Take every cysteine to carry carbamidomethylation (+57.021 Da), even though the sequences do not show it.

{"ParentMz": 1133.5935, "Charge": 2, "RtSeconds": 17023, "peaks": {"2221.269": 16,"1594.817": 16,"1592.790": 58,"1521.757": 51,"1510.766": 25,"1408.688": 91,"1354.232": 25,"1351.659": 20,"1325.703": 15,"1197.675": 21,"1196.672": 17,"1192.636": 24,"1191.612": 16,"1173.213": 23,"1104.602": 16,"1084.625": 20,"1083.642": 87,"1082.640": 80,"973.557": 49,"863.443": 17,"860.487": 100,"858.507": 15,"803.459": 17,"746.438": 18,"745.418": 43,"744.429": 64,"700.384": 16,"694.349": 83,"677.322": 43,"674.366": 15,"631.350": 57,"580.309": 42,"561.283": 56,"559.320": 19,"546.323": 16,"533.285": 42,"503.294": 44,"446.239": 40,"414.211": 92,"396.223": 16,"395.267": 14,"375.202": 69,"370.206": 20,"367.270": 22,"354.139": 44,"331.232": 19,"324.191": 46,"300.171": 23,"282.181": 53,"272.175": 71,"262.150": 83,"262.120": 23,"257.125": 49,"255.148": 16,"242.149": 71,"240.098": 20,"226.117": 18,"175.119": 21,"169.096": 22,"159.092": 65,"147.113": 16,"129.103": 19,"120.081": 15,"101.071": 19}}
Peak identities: 860.487 y_9; 414.211 b_3; 1408.688 y_14; 242.149 int ALG; 272.175 a_2; 375.202 int INF; 159.092 imm W; 1592.790 y_16; 561.283 b_4; 1521.757 y_15; 973.557 y_10; 533.285 a_4; 446.239 int NFLA; 300.171 b_2; 1351.659 y_13; 129.103 y_1-H2O; 331.232 y_3; 746.438 y_7; 803.459 y_8; 546.323 y_5; 1104.602 y_11; 147.113 y_1; 674.366 b_5; 120.081 imm F
Ranking:
1) WINFLALGCSMLGGSLNTALK (firm, 99%)
Elemental formula: C102H164N26O28S2; Mass error: +3.3 ppm; Source protein: Ropporin-1-like protein (ROPN1L, Q96C74); Protein positions: 126-146; Measured neutral mass: 2265.172 Da; Order not shown by the fragments: W1-I2, C9-S10, S15-L16, N17-T18, A19-L20

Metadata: Origin (species): Homo sapiens. Conditions of this sample: material: ejaculated spermatozoa. Proteolytic enzyme: trypsin. Peptide fragmentation: HCD.